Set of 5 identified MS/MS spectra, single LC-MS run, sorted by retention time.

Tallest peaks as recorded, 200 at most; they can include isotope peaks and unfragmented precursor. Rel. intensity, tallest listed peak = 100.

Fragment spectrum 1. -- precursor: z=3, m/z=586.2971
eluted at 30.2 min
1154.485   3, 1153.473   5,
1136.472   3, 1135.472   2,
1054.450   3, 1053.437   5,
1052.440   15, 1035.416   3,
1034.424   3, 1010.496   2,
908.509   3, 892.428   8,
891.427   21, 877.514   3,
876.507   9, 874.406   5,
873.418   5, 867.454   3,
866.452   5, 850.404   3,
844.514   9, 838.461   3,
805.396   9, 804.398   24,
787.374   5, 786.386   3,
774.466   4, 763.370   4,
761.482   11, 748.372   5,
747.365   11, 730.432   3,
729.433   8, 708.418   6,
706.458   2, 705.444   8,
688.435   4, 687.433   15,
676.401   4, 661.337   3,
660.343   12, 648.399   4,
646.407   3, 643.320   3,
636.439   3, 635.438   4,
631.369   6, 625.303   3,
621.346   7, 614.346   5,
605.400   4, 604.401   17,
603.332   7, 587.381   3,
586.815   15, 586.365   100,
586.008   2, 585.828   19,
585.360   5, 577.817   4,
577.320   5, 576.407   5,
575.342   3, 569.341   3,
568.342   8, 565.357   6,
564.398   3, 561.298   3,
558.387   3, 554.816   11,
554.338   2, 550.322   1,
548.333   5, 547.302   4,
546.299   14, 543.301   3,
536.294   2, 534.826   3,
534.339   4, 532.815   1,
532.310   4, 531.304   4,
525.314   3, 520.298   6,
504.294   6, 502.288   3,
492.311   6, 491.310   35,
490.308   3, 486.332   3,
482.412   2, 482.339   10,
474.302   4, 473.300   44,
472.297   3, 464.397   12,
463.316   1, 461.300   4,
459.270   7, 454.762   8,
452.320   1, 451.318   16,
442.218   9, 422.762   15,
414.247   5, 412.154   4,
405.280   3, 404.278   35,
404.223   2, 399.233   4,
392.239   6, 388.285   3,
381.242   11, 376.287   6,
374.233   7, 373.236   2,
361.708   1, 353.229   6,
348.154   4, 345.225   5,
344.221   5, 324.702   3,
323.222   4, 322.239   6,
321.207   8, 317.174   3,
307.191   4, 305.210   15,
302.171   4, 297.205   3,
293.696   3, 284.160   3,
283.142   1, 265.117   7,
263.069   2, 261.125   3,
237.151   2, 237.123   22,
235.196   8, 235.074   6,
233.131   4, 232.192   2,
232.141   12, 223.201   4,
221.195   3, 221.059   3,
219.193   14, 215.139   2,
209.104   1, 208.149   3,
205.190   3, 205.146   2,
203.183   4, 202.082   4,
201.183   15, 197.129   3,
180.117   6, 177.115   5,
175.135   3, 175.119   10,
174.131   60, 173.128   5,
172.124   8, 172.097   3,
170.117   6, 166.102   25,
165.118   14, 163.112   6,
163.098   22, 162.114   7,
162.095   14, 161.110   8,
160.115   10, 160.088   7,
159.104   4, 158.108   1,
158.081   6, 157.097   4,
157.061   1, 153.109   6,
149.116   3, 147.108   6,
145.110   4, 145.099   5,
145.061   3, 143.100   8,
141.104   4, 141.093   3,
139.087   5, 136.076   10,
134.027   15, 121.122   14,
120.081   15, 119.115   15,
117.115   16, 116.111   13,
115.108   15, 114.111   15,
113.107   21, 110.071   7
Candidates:
1. [+304.2054]-VSITC[+58.0055]SGSSNNIGR, 90%
Ions assigned: 473.300 (b2-H2O+) | 404.278 (b1+) | 491.310 (b2+) | 804.398 (y8+) | 891.427 (y9+) | 113.107 (reporter ion) | 604.401 (b3+) | 117.115 (reporter ion) | 119.115 (reporter ion) | 305.210 (tag ion) | 114.111 (reporter ion) | 1052.440 (y10+) | 687.433 (b4-H2O+) | 115.108 (reporter ion) | 121.122 (reporter ion) | 116.111 (reporter ion) | 232.141 (y2+) | 660.343 (y6+) | 747.365 (y7+) | 175.119 (y1+) | 805.396 (y8+ 13C) | 892.428 (y9+ 13C) | 705.444 (b4+) | 459.270 (y4+) | 492.311 (b2+ 13C) | 376.287 (a1+) | 345.225 (y3+) | 873.418 (y9-H2O+) | 1153.473 (y11+) | 1053.437 (y10+ 13C) | 866.452 (b5+) | 874.406 (y9-NH3+) | 787.374 (y8-NH3+) | 748.372 (y7+ 13C) | 576.407 (a3+) | 302.171 (internal SIT) | 474.302 (b2-H2O+ 13C) | 605.400 (b3+ 13C) | 688.435 (b4-H2O+ 13C) | 1154.485 (y11+ 13C) | 643.320 (y6-NH3+) | 1054.450 (y10+ 13C2) | 1035.416 (y10-NH3+) | 284.160 (internal SIT-H2O) | 867.454 (b5+ 13C) | 838.461 (a5+) | 1034.424 (y10-H2O+) | 786.386 (y8-H2O+) | 1136.472 (y11-NH3+) | 405.280 (b1+ 13C) | 1135.472 (y11-H2O+) | 1010.496 (b7+) | 463.316 (a2+)

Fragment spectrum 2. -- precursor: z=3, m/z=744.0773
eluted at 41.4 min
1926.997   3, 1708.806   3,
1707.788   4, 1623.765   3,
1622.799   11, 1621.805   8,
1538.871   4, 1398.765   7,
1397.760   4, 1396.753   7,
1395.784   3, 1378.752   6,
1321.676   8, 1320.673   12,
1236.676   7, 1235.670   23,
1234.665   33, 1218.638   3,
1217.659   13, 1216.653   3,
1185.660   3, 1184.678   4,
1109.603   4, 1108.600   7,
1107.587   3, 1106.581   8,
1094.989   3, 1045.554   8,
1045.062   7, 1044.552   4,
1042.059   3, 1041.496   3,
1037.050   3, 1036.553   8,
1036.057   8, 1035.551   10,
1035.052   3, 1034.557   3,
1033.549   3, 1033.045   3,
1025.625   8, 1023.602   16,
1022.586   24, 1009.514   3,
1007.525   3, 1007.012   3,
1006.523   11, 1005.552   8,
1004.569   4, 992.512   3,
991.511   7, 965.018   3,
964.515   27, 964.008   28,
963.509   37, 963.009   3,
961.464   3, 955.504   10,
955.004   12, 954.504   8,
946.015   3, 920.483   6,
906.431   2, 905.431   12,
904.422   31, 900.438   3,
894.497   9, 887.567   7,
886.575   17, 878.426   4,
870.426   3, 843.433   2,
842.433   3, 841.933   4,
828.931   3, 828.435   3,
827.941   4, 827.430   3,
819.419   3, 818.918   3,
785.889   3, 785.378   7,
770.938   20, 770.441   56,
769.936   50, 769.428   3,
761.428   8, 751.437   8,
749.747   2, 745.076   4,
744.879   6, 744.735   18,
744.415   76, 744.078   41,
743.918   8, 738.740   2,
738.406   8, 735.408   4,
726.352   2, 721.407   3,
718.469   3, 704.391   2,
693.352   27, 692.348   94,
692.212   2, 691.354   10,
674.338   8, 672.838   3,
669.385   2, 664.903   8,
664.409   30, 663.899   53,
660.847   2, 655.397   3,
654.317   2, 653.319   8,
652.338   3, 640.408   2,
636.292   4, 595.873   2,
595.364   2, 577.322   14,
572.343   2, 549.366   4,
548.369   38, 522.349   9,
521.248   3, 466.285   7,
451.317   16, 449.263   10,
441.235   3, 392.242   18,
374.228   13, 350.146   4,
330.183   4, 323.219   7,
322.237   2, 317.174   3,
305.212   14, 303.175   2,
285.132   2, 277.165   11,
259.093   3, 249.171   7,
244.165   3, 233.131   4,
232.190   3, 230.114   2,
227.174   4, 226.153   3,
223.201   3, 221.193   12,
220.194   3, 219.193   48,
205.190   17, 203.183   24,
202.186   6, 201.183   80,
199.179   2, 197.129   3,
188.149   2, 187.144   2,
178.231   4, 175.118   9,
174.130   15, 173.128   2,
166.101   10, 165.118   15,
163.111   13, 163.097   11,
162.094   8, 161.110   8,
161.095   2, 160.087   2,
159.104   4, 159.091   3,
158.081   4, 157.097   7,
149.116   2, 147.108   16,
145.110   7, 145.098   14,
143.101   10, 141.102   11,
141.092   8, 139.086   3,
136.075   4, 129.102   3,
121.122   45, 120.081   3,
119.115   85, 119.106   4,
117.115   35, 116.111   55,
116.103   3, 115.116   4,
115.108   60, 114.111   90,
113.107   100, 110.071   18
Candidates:
1. [iTRAQ8plex]-SGQDPDHFRPAGLPK[iTRAQ8plex], 99%
Ions assigned: 113.107 (reporter ion) | 692.348 (b4+) | 114.111 (reporter ion) | 119.115 (reporter ion) | 744.415 (precursor+++ 13C) | 115.108 (reporter ion) | 770.441 (y11++ 13C) | 116.111 (reporter ion) | 663.899 (y9++) | 769.936 (y11++) | 121.122 (reporter ion) | 744.078 (precursor+++) | 548.369 (y2+) | 117.115 (reporter ion) | 904.422 (b6+) | 693.352 (b4+ 13C) | 770.938 (y11++ 13C2) | 392.242 (b1+) | 110.071 (imm H) | 886.575 (y6+) | 451.317 (y1+) | 305.212 (tag ion) | 577.322 (b3+) | 905.431 (b6+ 13C) | 449.263 (b2+) | 674.338 (b4-H2O+) | 738.406 (precursor-NH3+++) | 761.428 (y11-NH3++) | 1025.625 (y7-NH3+) | 785.378 (b12++) | 841.933 (b13++) | 350.146 (internal PDH) | 115.116 (reporter ion) | 119.106 (reporter ion) | 1538.871 (y11+) | 441.235 (internal HFR) | 842.433 (b13++ 13C) | 721.407 (y10++) | 718.469 (y4+) | 116.103 (reporter ion) | 672.838 (b9++) | 521.248 (b7++) | 1041.496 (b7+) | 906.431 (b6+ 13C2) | 738.740 (precursor-NH3+++ 13C) | 595.364 (y8++)

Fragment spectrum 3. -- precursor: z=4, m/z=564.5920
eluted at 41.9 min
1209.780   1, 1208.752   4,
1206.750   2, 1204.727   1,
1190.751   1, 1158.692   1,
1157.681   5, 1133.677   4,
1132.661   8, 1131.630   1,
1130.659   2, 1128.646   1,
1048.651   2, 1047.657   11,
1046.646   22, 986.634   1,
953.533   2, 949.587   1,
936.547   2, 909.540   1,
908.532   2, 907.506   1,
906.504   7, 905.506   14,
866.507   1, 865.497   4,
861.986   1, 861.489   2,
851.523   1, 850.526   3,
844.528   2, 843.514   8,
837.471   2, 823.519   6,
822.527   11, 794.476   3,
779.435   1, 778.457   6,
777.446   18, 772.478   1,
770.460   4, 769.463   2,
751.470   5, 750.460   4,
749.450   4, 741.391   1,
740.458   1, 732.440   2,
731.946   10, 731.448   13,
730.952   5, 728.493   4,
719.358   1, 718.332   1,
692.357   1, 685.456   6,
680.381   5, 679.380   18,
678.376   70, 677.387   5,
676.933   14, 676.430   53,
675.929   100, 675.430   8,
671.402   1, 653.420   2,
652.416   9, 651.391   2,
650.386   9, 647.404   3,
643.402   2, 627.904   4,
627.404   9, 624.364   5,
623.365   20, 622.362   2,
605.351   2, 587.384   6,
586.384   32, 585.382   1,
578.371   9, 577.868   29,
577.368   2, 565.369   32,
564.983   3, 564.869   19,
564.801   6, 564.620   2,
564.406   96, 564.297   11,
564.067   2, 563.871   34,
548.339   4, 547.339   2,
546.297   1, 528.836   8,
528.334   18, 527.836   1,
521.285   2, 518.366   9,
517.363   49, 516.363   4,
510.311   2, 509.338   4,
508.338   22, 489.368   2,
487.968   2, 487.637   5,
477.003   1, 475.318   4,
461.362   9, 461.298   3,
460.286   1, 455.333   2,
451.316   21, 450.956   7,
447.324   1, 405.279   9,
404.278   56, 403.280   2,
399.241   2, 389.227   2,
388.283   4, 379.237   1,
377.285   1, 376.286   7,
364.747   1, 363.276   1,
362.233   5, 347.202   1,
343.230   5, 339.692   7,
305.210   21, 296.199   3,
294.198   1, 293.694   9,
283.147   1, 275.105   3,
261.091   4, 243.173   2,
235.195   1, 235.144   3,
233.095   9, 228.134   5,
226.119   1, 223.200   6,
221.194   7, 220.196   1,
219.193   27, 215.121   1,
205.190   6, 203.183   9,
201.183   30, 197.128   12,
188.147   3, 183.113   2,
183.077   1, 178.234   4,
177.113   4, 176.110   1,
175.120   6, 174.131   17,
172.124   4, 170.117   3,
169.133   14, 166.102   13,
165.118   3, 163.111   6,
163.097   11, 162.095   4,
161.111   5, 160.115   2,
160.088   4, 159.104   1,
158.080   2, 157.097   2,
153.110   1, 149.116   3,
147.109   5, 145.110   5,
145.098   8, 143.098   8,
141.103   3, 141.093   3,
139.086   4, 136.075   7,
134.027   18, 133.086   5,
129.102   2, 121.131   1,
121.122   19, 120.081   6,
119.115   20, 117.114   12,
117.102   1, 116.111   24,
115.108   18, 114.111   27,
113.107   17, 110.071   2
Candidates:
1. [+304.2054]-VIC[+58.0055]VQPVVK[+304.2054]DGK[+304.2054], 90%
Ions assigned: 675.929 (y7++) | 678.376 (b3+) | 404.278 (b1+) | 676.430 (y7++ 13C) | 517.363 (b2+) | 577.868 (y5++) | 114.111 (reporter ion) | 116.111 (reporter ion) | 508.338 (y2+) | 305.210 (tag ion) | 451.316 (y1+) | 119.115 (reporter ion) | 623.365 (y3+) | 121.122 (reporter ion) | 528.334 (y4++) | 777.446 (b4+) | 679.380 (b3+ 13C) | 115.108 (reporter ion) | 113.107 (reporter ion) | 905.506 (b5+) | 169.133 (internal PV-CO) | 676.933 (y7++ 13C2) | 731.448 (y8-NH3++) | 117.114 (reporter ion) | 197.128 (internal PV) | 731.946 (y8-NH3++ 13C) | 233.095 (internal C[+58.0055]V-CO) | 578.371 (y5++ 13C) | 518.366 (b2+ 13C) | 627.404 (y6++) | 405.279 (b1+ 13C) | 650.386 (a3+) | 528.836 (y4++ 13C) | 906.504 (b5+ 13C) | 450.956 (y7+++) | 376.286 (a1+) | 624.364 (y3+ 13C) | 680.381 (b3+ 13C2) | 730.952 (y8-H2O++) | 228.134 (internal VQ) | 749.450 (a4+) | 627.904 (y6++ 13C) | 261.091 (internal C[+58.0055]V) | 728.493 (internal PVVK[+304.2054]) | 509.338 (y2+ 13C) | 750.460 (a4+ 13C) | 647.404 (internal VK[+304.2054]D) | 275.105 (internal IC[+58.0055]) | 605.351 (y3-H2O+) | 651.391 (a3+ 13C) | 861.489 (y10-NH3++) | 489.368 (a2+) | 907.506 (b5+ 13C2) | 117.102 (reporter ion) | 861.986 (y10-NH3++ 13C) | 226.119 (internal QP) | 377.285 (a1+ 13C)

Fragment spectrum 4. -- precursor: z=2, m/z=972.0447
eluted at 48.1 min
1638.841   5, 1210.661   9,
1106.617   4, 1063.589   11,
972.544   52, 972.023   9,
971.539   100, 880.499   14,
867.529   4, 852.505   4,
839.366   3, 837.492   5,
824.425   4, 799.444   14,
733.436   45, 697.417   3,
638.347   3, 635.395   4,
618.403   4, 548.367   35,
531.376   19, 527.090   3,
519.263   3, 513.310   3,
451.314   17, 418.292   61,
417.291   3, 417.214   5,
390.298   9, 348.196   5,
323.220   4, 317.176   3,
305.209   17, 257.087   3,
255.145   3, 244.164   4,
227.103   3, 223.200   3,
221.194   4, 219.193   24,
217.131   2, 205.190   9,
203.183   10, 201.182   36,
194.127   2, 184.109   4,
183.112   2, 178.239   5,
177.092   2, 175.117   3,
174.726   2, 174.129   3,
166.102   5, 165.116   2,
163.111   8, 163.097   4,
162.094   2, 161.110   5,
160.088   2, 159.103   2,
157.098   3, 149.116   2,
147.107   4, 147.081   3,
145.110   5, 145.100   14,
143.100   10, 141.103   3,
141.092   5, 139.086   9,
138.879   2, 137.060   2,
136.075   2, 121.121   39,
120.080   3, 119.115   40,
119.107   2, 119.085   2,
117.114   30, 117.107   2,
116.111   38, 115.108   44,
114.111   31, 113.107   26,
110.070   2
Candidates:
1. [iTRAQ8plex]-LISDFPETTSPK[iTRAQ8plex], 99%
Ions assigned: 418.292 (b1+) | 733.436 (b4+) | 115.108 (reporter ion) | 119.115 (reporter ion) | 121.121 (reporter ion) | 116.111 (reporter ion) | 548.367 (y2+) | 114.111 (reporter ion) | 117.114 (reporter ion) | 113.107 (reporter ion) | 531.376 (b2+) | 451.314 (y1+) | 305.209 (tag ion) | 880.499 (b5+) | 1063.589 (y7+) | 1210.661 (y8+) | 390.298 (a1+) | 837.492 (y5+) | 635.395 (y3+) | 852.505 (a5+) | 618.403 (b3+) | 1106.617 (b7+) | 119.107 (reporter ion) | 117.107 (reporter ion)

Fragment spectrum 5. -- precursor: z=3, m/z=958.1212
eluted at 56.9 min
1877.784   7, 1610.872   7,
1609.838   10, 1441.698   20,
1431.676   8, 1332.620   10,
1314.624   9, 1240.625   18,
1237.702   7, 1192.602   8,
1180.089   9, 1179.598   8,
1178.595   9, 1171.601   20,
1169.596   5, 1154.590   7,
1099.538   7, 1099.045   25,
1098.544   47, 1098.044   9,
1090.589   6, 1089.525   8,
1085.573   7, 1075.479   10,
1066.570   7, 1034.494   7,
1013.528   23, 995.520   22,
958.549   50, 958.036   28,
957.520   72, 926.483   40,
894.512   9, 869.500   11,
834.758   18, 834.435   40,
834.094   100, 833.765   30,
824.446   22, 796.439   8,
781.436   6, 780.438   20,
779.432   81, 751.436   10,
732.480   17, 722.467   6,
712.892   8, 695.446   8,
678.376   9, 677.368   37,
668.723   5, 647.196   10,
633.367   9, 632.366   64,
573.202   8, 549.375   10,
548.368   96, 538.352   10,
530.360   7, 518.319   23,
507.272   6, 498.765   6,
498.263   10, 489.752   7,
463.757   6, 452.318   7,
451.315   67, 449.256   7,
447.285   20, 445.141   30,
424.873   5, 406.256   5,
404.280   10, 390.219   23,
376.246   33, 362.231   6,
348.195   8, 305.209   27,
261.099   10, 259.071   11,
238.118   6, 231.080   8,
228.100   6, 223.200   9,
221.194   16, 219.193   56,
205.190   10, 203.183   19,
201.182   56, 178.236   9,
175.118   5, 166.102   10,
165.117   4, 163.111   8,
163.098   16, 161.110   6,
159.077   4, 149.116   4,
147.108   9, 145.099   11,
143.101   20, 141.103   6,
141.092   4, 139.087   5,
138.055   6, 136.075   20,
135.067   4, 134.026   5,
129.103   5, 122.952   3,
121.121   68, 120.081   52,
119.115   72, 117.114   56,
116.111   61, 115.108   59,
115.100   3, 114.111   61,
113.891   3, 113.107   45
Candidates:
1. [+304.2054]-AAANFFSASC[+58.0055]VPC[+58.0055]ADQSSFPK[+304.2054], 90%
Ions assigned: 548.368 (y2+) | 779.432 (b5+) | 119.115 (reporter ion) | 121.121 (reporter ion) | 451.315 (y1+) | 632.366 (b4+) | 116.111 (reporter ion) | 114.111 (reporter ion) | 115.108 (reporter ion) | 117.114 (reporter ion) | 113.107 (reporter ion) | 926.483 (b6+) | 376.246 (b1+) | 305.209 (tag ion) | 1013.528 (b7+) | 518.319 (b3+) | 995.520 (b7-H2O+) | 780.438 (b5+ 13C) | 1441.698 (y10+) | 1171.601 (b9+) | 447.285 (b2+) | 869.500 (y5+) | 1332.620 (b10+) | 549.375 (y2+ 13C) | 751.436 (a5+) | 633.367 (b4+ 13C) | 1314.624 (b10-H2O+) | 1431.676 (b11+) | 695.446 (y3+) | 1066.570 (b8-H2O+) | 530.360 (y2-H2O+) | 1154.590 (b9-NH3+) | 452.318 (y1+ 13C) | 781.436 (b5+ 13C2)

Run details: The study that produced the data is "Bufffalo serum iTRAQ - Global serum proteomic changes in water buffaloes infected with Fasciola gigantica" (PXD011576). Species of origin: Bos taurus. The study examines how infection with the liver fluke Fasciola gigantica changes the serum proteome of water buffaloes, in search of diagnostic biomarkers. Infected and mock-infected buffaloes were sampled at 3, 42 and 70 days post-infection, and pooled serum samples were compared by iTRAQ 8-plex labelling. Selected proteins were then validated by PRM. Conditions of this sample: material: serum; extract: abundant protein depletion (ProteoMiner), tryptic peptides. For digestion, trypsin was used. The fragmentation method was HCD, and the measurements were made on LTQ Orbitrap.